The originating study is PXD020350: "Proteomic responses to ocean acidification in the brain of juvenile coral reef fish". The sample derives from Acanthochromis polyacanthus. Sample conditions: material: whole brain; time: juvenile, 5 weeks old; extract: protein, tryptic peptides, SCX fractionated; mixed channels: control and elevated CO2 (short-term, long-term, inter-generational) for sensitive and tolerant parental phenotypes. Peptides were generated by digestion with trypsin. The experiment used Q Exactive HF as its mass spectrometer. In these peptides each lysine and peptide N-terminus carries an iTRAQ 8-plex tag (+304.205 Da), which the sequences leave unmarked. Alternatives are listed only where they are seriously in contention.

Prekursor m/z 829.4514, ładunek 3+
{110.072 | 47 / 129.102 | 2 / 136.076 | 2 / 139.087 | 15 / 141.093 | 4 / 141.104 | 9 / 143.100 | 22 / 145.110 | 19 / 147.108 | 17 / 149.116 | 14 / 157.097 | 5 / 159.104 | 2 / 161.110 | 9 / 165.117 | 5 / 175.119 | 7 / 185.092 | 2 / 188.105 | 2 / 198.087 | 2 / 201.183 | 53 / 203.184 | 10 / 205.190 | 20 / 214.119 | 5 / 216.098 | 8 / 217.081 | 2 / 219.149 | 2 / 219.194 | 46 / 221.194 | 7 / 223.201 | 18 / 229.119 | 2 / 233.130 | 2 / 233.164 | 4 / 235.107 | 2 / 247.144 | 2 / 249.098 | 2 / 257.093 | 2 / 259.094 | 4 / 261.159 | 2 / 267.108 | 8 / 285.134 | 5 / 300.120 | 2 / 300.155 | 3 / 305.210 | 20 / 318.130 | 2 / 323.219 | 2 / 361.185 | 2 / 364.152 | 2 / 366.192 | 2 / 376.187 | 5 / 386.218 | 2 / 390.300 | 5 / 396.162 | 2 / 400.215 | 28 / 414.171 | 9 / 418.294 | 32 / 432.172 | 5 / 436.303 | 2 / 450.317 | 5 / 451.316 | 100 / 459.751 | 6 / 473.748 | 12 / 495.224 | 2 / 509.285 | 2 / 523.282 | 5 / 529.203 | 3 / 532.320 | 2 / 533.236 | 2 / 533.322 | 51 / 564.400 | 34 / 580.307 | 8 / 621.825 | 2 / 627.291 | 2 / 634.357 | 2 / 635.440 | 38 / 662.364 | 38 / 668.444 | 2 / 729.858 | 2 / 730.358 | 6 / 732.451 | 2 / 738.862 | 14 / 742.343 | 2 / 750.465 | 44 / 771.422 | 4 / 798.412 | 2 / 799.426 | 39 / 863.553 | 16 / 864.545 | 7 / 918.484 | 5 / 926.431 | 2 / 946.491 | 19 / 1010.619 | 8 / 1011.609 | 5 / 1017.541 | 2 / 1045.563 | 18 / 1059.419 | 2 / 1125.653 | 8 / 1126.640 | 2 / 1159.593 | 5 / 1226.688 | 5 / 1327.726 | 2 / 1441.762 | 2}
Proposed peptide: LN[Deamidated]EHFVNTTDFLDAIK [high, 99%]
Mods: deamidation on N2; Explained intensity: 64%; Backbone bonds with an ion: 15 of 15; From protein: Isocitrate dehydrogenase [NADP] (A0A3Q1G8R7); Protein's organism: Acanthochromis polyacanthus; Measured neutral mass: 2485.332 Da; Order taken from the database: none
Identified fragments:
110.07	H immonium
198.09	internal NT-H2O
214.12	internal VN
216.10	internal NT
217.08	internal TD
219.15	internal FV-CO
229.12	internal LD
233.16	internal FL-CO
247.14	internal FV
249.10	internal EH-H2O
261.16	internal FL
267.11	internal EH
285.13	internal HF
300.12	internal TTD-H2O
300.16	internal LDA
305.21	whole tag
318.13	internal TTD
361.19	internal FVN
364.15	internal TDF
376.19	internal DFL
390.30	a_1
400.22	b_4(2+)
418.29	b_1
432.17	internal NTTD
451.32	y_1
473.75	b_5(2+)
523.28	b_6(2+)
529.20	internal N[Deamidated]EHF
533.32	b_2
564.40	y_2
580.31	b_7(2+)
621.83	b_8-H2O(2+)
635.44	y_3
662.36	b_3
729.86	b_10-H2O(2+)
730.36	b_10-NH3(2+)
732.45	y_4-H2O
738.86	b_10(2+)
750.47	y_4
799.43	b_4
863.55	y_5
946.49	b_5
1010.62	y_6
1045.56	b_6
1125.65	y_7
1159.59	b_7
1226.69	y_8
1327.73	y_9
1441.76	y_10